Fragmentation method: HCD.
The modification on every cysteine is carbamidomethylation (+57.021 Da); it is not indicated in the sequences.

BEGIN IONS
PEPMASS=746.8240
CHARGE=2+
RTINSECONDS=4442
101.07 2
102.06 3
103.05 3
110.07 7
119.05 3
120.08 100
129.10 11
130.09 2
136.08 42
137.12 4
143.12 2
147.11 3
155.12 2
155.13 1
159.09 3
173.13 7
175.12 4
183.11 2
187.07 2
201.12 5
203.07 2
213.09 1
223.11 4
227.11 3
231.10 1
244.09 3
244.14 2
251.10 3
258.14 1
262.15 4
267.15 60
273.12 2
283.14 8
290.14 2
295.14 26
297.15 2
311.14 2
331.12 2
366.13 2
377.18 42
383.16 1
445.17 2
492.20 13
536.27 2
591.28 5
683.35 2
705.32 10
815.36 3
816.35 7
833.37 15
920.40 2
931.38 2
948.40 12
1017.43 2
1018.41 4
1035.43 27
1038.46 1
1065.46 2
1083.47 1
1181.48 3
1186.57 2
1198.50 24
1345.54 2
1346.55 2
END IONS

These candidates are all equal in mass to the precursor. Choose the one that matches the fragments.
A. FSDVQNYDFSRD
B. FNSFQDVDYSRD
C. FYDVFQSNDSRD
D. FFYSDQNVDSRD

FFYSDQNVDSRD, candidate D. Ion types: b and y; matched: 3 for A, 3 for B, 5 for C and 9 for D.

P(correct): 0.99
Fragment ions:
immonium Q 101.07
immonium F 120.08
immonium Y 136.08
internal SD 203.07
internal YS-CO 223.11
internal DQ 244.09
internal SR 244.14
internal YS 251.10
a2 267.15
y2-NH3 273.12
internal FY-CO 283.14
b2 295.14
internal FY 311.14
internal SDQ 331.12
internal YSD 366.13
y3 377.18
internal SDQN 445.17
y4 492.20
y5 591.28
y6 705.32
y7-H2O 815.36
y7-NH3 816.35
y7 833.37
y8-NH3 931.38
y8 948.40
y9-H2O 1017.43
y9-NH3 1018.41
y9 1035.43
y10-NH3 1181.48
y10 1198.50